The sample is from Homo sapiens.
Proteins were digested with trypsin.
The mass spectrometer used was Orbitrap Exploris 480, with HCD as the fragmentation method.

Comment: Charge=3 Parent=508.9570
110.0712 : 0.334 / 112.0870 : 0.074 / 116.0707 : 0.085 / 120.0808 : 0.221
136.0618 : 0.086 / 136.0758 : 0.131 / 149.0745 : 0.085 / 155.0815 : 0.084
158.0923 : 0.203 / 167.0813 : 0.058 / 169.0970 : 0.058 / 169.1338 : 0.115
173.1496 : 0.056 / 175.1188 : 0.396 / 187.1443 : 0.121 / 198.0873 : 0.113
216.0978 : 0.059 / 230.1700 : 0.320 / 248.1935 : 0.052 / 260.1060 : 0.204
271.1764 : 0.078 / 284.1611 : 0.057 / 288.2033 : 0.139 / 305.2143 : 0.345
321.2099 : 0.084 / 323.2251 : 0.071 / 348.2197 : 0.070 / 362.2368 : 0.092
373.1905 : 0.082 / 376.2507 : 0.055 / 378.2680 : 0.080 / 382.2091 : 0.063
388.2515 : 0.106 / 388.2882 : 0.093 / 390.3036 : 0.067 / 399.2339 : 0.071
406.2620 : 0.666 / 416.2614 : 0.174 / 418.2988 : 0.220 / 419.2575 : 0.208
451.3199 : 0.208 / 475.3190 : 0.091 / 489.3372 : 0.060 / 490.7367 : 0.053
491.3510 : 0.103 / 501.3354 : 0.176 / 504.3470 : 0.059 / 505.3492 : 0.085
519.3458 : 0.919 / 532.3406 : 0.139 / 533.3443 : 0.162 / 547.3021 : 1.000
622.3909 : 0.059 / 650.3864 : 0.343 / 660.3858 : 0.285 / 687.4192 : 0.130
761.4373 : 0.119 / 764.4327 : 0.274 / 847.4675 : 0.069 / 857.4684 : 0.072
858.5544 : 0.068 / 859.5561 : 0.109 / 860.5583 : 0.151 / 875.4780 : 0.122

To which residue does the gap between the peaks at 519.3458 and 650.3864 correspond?
A residue mass of 131.0405, that of methionine (M), matches the observed gap of 131.0406.

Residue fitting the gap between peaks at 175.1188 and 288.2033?
The difference is 113.0845, which corresponds to leucine or isoleucine (L/I), residue mass 113.0841.

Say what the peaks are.
imm R-NH3 at 112.0870 | y1-NH3 at 158.0923 | y1 at 175.1188 | internal NT-H2O at 198.0873 | internal NT at 216.0978 | internal MQ at 260.1060 | y2-NH3 at 271.1764 | y2 at 288.2033 | cleaved tag at 305.2143 | internal IMQ at 373.1905 | a1 at 378.2680 | y3-NH3 at 399.2339 | b1 at 406.2620 | y3 at 416.2614 | a2 at 491.3510 | b2-H2O at 501.3354 | b2 at 519.3458 | y4 at 547.3021 | a3 at 622.3909 | b3 at 650.3864 | y5 at 660.3858 | y6 at 761.4373 | b4 at 764.4327 | b5-H2O at 847.4675 | y7-H2O at 857.4684 | y7 at 875.4780

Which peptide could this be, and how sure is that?
(tmtpro)-TLMNTIMQLR (prob. 99%)

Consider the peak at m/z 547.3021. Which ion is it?
m/z 547.3021 is assigned as y4, that is, the last 4 residues (MQLR), charge 1+.